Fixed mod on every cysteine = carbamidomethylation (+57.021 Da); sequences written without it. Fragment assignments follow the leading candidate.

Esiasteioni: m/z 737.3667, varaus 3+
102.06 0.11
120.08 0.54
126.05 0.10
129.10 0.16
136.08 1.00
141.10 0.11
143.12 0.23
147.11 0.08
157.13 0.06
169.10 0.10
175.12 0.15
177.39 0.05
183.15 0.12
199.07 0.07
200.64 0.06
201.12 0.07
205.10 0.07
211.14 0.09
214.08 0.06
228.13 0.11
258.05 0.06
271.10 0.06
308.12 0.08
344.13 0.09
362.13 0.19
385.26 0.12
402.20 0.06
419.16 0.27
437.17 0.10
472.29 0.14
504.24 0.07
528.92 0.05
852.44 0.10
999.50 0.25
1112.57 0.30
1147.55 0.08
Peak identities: imm Y (136.08) | imm F (120.08) | y9 (1112.57) | b4-H2O (419.16) | y8 (999.50) | b3-H2O (362.13) | y1 (175.12) | y4 (472.29) | y3 (385.26) | internal PL-CO (183.15) | a1 (102.06) | y4-NH3²⁺ (228.13) | b4 (437.17) | y7 (852.44) | internal PL (211.14) | internal SYG (308.12) | b2-H2O (199.07)
Candidate: ESYGIFGSSGILFNHESPLR
Probability correct: 0.90
Modifications: none | Chemical formula: C100H148N26O31 | Mass error: -1.0 ppm | Explained intensity: 70% | Bond coverage: 7 of 19 | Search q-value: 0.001 | Residues whose order the peaks leave open: E1-G4, I5-I11, N14-E16, P18-L19

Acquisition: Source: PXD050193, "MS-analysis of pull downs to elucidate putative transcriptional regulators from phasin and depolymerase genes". Sample species: Cupriavidus necator H16. Sample details: strain: Re2058/pCB113 (derived from H16); material: promoter pull-down eluate from crude protein extract; medium: mineral salts medium with canola oil and urea; treatment: promoter DNA pull-down. The protein sample was treated with trypsin for digestion. Mass spectrometer: Q Exactive HF. Charge deconvolution was applied to those fragments whose charge was readable.